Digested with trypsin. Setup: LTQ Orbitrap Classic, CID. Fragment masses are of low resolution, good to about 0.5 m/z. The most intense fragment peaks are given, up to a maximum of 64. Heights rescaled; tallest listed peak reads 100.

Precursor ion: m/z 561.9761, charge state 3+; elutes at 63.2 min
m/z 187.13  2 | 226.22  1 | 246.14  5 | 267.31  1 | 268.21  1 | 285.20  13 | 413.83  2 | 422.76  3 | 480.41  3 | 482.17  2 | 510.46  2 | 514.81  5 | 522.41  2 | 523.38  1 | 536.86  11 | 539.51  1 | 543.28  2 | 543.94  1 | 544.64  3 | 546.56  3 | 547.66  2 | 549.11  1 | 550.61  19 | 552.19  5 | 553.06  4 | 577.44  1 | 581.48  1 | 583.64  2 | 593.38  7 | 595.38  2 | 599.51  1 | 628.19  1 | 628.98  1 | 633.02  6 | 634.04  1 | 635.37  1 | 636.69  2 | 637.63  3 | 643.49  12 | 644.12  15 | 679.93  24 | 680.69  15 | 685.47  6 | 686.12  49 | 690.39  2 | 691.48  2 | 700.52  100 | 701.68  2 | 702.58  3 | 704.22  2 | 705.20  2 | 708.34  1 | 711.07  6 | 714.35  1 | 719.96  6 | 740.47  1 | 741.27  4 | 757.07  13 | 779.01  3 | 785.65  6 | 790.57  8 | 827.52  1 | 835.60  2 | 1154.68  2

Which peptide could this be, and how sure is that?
{"NGILTLIDEPEKDVK": "99%"}

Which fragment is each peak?
246.14 = y2, 285.20 = b3, 422.76 = y7²⁺, 480.41 = y8²⁺, 536.86 = y9²⁺, 593.38 = y10²⁺, 595.38 = b6-NH3, 644.12 = y11²⁺, 700.52 = y12²⁺, 711.07 = b13-H2O²⁺, 719.96 = b13²⁺, 757.07 = y13²⁺, 785.65 = y14²⁺

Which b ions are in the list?
b3 and b13.

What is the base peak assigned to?
The annotation at m/z 700.52 is y12²⁺, which stands for the last 12 residues (LTLIDEPEKDVK), charge 2+.

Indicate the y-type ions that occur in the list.
y2, y7, y8, y9, y10, y11, y12, y13 and y14.

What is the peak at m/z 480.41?
That peak, m/z 480.41, is y8²⁺: the last 8 residues (DEPEKDVK), charge 2+.